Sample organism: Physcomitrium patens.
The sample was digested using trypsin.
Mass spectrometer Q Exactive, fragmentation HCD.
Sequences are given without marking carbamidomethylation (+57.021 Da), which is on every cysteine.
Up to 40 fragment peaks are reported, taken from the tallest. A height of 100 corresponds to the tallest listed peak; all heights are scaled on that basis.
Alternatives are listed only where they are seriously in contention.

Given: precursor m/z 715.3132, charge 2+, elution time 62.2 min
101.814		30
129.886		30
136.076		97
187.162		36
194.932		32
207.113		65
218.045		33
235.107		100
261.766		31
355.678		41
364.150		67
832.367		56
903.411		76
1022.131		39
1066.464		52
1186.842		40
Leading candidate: YAEYACTGPGANR
Conf.: probable
Other possibilities: -
Formula: C60H88N18O21S; Precursor mass error: +1.8 ppm; Share of listed intensity explained: 62%; Backbone bonds with an ion: 4 of 12; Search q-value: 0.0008; Peptide ends: one end was not made by the enzyme
Fragment ions:
- y(8), 832.367
- y(9), 903.411
- y(10), 1066.464
- b(2), 235.107
- b(3), 364.150
- a(2), 207.113
- Imm-Y, 136.076